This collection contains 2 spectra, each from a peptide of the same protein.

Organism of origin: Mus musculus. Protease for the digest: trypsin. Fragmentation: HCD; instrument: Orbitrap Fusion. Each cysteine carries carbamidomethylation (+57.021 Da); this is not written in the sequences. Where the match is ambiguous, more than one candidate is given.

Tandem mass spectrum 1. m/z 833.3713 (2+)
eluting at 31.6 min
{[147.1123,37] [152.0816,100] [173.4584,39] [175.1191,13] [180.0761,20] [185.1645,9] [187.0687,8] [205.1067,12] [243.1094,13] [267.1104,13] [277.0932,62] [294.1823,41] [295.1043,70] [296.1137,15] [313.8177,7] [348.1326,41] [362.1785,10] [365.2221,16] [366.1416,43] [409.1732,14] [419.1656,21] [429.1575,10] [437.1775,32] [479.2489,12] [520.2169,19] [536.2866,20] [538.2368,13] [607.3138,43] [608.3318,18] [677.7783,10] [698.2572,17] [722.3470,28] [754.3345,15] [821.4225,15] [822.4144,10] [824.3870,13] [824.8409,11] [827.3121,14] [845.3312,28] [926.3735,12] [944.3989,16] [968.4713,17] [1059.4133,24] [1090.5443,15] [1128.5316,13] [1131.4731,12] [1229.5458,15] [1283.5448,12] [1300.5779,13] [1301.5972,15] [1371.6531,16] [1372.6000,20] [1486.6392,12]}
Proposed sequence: (ac)-HDAATCFVDAGNAFK
Probability: 90%
Lower-ranked matches: nothing close
Ion assignments: [(152.0816, "a1"), (295.1043, "b2"), (277.0932, "b2-18"), (366.1416, "b3"), (607.3138, "y6"), (348.1326, "b3-18"), (294.1823, "y2"), (147.1123, "y1"), (437.1775, "b4"), (722.3470, "y7"), (845.3312, "b7"), (1059.4133, "b9"), (419.1656, "b4-18"), (536.2866, "y5"), (180.0761, "b1"), (520.2169, "b5-18"), (698.2572, "b6"), (968.4713, "y9"), (1371.6531, "y13"), (365.2221, "y3"), (944.3989, "b8"), (1229.5458, "y11"), (821.4225, "y8"), (827.3121, "b7-18"), (1128.5316, "y10"), (1300.5779, "y12"), (267.1104, "a2"), (243.1094, "internal AGN"), (1486.6392, "y14"), (926.3735, "b8-18"), (824.8409, "parent-17^2"), (677.7783, "b13-18^2")]

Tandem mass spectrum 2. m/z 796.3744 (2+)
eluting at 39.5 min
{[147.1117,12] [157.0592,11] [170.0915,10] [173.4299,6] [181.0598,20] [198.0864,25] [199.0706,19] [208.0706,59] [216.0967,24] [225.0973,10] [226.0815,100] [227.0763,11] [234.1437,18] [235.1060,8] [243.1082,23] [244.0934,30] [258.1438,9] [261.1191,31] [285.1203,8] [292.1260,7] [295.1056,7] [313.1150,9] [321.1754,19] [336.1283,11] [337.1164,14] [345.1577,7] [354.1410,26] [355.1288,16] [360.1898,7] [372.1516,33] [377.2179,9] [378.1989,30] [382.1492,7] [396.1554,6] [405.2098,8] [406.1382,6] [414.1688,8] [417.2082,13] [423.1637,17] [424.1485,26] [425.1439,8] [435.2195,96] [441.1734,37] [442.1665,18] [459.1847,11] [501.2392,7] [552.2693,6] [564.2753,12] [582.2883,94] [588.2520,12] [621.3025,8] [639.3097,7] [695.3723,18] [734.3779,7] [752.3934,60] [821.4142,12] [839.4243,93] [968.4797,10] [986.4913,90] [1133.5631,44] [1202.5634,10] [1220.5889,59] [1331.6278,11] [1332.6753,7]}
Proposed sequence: (ac)-NSQSFFSGLFGGSSK
Probability: 90%
Lower-ranked matches: nothing close
Ion assignments: [(226.0815, "b2-18"), (435.2195, "y5"), (582.2883, "y6"), (839.4243, "y9"), (986.4913, "y10"), (752.3934, "y8"), (1220.5889, "y12"), (1133.5631, "y11"), (441.1734, "b4-18"), (372.1516, "b3"), (378.1989, "y4"), (244.0934, "b2"), (354.1410, "b3-18"), (216.0967, "a2"), (321.1754, "y3"), (695.3723, "y7"), (234.1437, "y2"), (355.1288, "b3-17"), (417.2082, "y5-18"), (147.1117, "y1"), (821.4142, "y9-18"), (564.2753, "y6-18"), (1331.6278, "y13-17"), (459.1847, "b4"), (157.0592, "b1"), (968.4797, "y10-18"), (258.1438, "internal SGL"), (235.1060, "internal SF"), (405.2098, "internal FSGL"), (734.3779, "y8-18"), (360.1898, "y4-18")]

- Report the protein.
  Alpha-soluble NSF attachment protein (Napa, Q9DB05).

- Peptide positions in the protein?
  NSQSFFSGLFGGSSK (23-37), HDAATCFVDAGNAFK (79-93).

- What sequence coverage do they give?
  A total of 30 of 295 residues (10%).